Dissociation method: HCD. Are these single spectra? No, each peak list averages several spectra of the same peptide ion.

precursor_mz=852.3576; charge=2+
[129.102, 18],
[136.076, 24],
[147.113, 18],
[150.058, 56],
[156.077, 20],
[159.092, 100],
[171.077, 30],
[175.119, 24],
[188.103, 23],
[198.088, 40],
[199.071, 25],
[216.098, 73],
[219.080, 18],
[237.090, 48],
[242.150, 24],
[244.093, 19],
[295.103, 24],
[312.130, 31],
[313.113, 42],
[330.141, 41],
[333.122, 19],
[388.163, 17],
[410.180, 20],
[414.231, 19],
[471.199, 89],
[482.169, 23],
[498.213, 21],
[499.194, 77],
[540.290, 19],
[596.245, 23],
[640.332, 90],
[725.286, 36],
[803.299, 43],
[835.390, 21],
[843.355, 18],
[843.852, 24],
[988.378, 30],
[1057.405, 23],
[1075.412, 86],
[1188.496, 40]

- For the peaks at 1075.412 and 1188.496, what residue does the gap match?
  Gap: 113.084 | Match: leucine or isoleucine (L/I) | Residue mass: 113.084

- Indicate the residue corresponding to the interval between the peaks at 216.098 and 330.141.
  The gap amounts to 114.043; the matching residue is asparagine (N) at residue mass 114.043.

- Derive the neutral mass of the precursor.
  In daltons, 1702.701, from (m/z − 1.00728) × 2.

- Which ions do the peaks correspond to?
  150.058: y1 +M, 237.090: y2 +S, 803.299: y8, 988.378: y10 +GQ, 1075.412: y11 +S, 1188.496: y12 +L, 216.098: b2 +QS, 330.141: b3 +N, 219.080: y2-H2O, 333.122: y4-H2O, 1057.405: y11-H2O, 198.088: b2-H2O, 199.071: b2-NH3, 312.130: b3-H2O, 313.113: b3-NH3, 498.213: b4-H2O, 499.194: b4-NH3, 188.103: a2, 843.355: prec-H2O(2+), 843.852: prec-NH3(2+), 244.093: EGG internal, 388.163: SNW internal, 410.180: SGQH internal, 159.092: imm W

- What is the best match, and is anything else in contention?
  QSNWLSGQHGEEGGSM
Confidence: near certain

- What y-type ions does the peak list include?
  y1, y2, y8, y10, y11 and y12.